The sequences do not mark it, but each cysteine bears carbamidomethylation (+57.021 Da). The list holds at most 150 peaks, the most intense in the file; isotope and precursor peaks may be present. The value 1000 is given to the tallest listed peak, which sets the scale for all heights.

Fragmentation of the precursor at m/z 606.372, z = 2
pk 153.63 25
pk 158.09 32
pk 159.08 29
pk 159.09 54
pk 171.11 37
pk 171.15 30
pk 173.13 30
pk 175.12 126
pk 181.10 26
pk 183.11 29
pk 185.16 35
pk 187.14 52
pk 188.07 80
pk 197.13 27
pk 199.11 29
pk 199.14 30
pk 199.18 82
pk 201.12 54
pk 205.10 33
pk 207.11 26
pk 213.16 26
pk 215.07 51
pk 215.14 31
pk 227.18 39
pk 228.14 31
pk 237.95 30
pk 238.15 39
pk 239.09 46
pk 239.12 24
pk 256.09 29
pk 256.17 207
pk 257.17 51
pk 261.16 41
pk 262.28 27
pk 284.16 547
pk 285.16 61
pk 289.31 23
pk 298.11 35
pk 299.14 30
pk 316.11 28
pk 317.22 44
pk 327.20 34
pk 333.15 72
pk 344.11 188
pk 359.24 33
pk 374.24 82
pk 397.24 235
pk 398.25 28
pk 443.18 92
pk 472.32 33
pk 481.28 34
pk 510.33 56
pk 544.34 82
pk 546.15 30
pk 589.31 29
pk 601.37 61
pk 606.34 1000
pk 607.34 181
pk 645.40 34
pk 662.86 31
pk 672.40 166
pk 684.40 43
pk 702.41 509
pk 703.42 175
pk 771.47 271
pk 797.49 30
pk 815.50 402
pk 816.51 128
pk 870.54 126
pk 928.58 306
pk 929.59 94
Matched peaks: 159.08 [int. GT], 171.11 [int. IG], 185.16 [int. VI-CO], 199.18 [int. II-CO], 213.16 [int. VI], 227.18 [int. II], 228.14 [int. GIG], 256.17 [a3], 284.16 [b3], 285.16 [b3 iso1], 317.22 [y3], 374.24 [y4], 397.24 [b4], 398.25 [b4 iso1], 510.33 [b5], 544.34 [y6], 684.40 [y8-H2O], 702.41 [y8], 703.42 [y8 iso1], 797.49 [y9-H2O], 815.50 [y9], 816.51 [y9 iso1], 928.58 [y10], 929.59 [y10 iso1]
Sequences that fit: {"(+27.99)-VGVIIGTGIGGLK": 0.85}
Theoretical neutral mass: 1210.7285 Da | Bonds covered: 6 of 12 | Neutral mass: 1210.729 Da

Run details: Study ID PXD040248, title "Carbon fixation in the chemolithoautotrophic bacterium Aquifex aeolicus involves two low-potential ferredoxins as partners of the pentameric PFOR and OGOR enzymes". organism=Aquifex aeolicus. Conditions of this sample: strain: VF5; material: cells; medium: SME mineral medium with thiosulfate under H2/CO2; time: late exponential phase; extract: total protein extract (5% SDS), S-Trap digestion. The proteins had been digested by trypsin. The instrument was Q Exactive, and the fragmentation method was HCD.